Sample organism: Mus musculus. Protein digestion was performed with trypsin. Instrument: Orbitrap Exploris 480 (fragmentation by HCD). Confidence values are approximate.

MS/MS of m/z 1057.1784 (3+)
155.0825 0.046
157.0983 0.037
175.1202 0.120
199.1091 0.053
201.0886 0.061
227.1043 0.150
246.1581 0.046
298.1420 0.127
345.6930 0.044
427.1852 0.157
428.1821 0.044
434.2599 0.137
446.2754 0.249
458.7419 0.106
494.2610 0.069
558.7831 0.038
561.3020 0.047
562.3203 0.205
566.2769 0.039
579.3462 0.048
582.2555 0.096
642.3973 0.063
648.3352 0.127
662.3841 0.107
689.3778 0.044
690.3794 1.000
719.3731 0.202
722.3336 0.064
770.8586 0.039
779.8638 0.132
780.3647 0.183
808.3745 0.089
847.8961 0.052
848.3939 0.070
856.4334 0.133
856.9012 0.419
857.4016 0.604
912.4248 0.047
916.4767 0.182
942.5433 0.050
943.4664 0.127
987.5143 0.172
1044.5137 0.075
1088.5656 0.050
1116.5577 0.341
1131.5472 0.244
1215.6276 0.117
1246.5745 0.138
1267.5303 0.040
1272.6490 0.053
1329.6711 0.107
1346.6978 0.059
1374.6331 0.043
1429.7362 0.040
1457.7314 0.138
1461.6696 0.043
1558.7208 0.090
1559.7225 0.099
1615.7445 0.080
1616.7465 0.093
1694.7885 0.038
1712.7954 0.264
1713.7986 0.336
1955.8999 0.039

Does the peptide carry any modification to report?
Yes. To be listed: a TMTpro tag on the N-terminus.

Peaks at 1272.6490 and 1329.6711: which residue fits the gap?
The observed gap, 57.0221, agrees with the residue mass of glycine (G), 57.0215.

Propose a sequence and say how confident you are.
(tmtpro)-EQQPEAEVGGQPGPSQDSTSHASDTVAR
Confidence: confident

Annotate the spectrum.
690.3794 = b3+, 857.4016 = y17++ M+1, 856.9012 = y17++, 1116.5577 = b7+, 1713.7986 = y17+ M+1, 1712.7954 = y17+, 446.2754 = y4+, 1131.5472 = y11+, 562.3203 = b2+, 719.3731 = y7+, 780.3647 = y15++ M+1, 916.4767 = b5+, 987.5143 = b6+, 427.1852 = PEAE internal, 227.1043 = PE internal, 1457.7314 = b11+, 1246.5745 = y12+, 434.2599 = b1+, 856.4334 = y8+, 779.8638 = y15++, 648.3352 = y6+, 298.1420 = PEA internal, 943.4664 = y9+, 175.1202 = y1+, 1215.6276 = b8+, 1329.6711 = b10+, 662.3841 = a3+, 1559.7225 = y15+ M+1, 582.2555 = PGPSQD internal, 1616.7465 = y16+ M+1, 1558.7208 = y15+, 808.3745 = y16++, 1615.7445 = y16+, 1044.5137 = y10+, 848.3939 = y17-NH3++, 722.3336 = y14-H2O++, 201.0886 = EA internal, 199.1091 = PE-CO internal, 1272.6490 = b9+, 847.8961 = y17-H2O++, 1088.5656 = a7+, 561.3020 = y5+, 912.4248 = y18-NH3++, 155.0825 = PG internal, 246.1581 = y2+, 428.1821 = PSQD internal, 1374.6331 = y13+, 1461.6696 = y14+, 1429.7362 = a11+, 770.8586 = y15-H2O++, 566.2769 = y11++, 1694.7885 = y17-H2O+, 157.0983 = VG internal

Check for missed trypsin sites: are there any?
No.

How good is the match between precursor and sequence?
Against the calculated m/z of 1057.1700, the error is +8.0 ppm.

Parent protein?
Kinase non-catalytic C-lobe domain-containing protein 1 (Kndc1, Q0KK55), residues 1031 to 1058.